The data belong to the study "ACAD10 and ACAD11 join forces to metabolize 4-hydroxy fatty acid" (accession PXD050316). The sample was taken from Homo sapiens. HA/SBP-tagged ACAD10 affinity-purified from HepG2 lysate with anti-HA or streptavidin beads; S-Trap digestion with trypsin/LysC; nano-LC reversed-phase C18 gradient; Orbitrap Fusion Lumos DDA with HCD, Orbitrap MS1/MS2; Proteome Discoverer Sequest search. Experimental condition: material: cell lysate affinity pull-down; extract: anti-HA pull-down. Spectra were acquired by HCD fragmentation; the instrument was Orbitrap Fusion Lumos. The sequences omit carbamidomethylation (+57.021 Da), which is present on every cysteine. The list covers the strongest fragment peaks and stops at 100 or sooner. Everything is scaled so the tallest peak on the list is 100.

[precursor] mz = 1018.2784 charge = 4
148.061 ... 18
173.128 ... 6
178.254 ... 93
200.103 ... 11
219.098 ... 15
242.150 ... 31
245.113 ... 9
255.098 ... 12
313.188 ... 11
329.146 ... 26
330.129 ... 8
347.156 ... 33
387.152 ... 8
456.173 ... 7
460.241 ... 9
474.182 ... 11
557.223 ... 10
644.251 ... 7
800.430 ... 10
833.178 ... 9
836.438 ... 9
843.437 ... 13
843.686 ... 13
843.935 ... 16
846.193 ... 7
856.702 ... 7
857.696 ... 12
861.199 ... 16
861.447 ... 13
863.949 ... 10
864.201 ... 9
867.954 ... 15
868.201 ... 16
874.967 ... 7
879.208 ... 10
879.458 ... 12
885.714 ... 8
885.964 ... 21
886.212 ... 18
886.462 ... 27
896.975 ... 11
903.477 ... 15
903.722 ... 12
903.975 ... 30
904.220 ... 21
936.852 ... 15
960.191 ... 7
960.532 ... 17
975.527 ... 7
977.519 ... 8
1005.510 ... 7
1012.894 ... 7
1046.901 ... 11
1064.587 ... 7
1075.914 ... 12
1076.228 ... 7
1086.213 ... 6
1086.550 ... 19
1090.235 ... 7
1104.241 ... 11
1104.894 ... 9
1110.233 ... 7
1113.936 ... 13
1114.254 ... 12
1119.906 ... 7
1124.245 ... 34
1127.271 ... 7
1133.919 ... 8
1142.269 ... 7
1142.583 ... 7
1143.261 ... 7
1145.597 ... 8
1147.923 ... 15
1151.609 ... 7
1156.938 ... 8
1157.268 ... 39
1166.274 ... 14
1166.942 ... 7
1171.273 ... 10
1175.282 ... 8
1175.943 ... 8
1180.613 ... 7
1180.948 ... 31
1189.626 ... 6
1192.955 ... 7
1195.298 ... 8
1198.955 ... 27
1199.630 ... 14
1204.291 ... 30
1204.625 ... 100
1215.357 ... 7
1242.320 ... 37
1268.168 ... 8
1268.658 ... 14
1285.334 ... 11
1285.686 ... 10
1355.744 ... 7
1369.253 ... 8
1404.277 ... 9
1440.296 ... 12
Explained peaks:
y1 +E 148.061
y2 +A 219.098
y3 +Q 347.156
y4 +I 460.241
b3 +(ac)-TEN 387.152
b4 +S 474.182
b23 2+ 1199.630
b24 2+ +H 1268.168
b30 3+ 1086.213
b32 3+ +IV 1156.938
b33 3+ +A 1180.613
b34 3+ +A 1204.291
y3-H2O 329.146
y3-NH3 330.129
b2-H2O 255.098
b4-H2O 456.173
b5-H2O 557.223
b6-H2O 644.251
b17-NH3 2+ 867.954
b19-NH3 2+ 975.527
a2 245.113
b30 3+ 13C 1086.550
b34 3+ 13C 1204.625
Proposed sequence: (ac)-TENSTSAPAAKPKRAKASKKSTDHPKYSDMIVAAIQAE
Confidence in the match: tentative, 40%
Competing matches: -
Observed mass: 4069.084 Da